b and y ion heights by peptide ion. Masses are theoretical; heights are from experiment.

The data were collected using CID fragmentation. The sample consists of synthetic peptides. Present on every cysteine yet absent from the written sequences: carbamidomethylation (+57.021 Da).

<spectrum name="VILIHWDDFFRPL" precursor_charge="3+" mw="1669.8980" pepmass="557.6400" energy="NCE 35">
<mz>786.422 729.880 721.883 679.393 673.338 616.796 548.267 532.324 439.328 385.256 213.160</mz>
<y>60 999 20 10 90 20 20 50 10 10 50</y>
<ion>"y12²⁺" "y11²⁺" "b11²⁺" "y5" "y10²⁺" "y9²⁺" "y8²⁺" "y4" "b4" "y3" "b2"</ion>
</spectrum>

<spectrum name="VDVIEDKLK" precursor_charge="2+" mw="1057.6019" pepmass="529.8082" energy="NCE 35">
<mz>959.541 912.504 844.514 799.420 745.445 671.325 632.361 556.298 503.319 480.274 456.755 427.255 422.761 400.213 388.292 373.226 316.684 314.171 260.197 215.103</mz>
<y>150 859 519 110 919 280 939 80 539 460 100 150 999 60 260 100 30 350 70 210</y>
<ion>"y8" "b8" "y7" "b7" "y6" "b6" "y5" "b5" "y4" "y8²⁺" "b8²⁺" "b4" "y7²⁺" "b7²⁺" "y3" "y6²⁺" "y5²⁺" "b3" "y2" "b2"</ion>
</spectrum>

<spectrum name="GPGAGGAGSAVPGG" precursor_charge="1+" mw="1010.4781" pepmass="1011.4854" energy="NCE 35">
<mz>936.453 879.432 782.379 683.311 468.220</mz>
<y>34 34 999 69 17</y>
<ion>"b13" "b12" "b11" "b10" "b7"</ion>
</spectrum>

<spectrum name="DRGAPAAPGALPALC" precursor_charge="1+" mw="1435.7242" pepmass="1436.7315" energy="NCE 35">
<mz>1321.704 1258.690 1165.603 1145.606 1037.545 977.516 864.432 798.418 639.321 568.284 460.222</mz>
<y>999 190 10 50 20 50 20 60 20 10 20</y>
<ion>"y14" "b14" "y13" "b13" "y11" "b11" "b10" "y8" "b7" "b6" "y4"</ion>
</spectrum>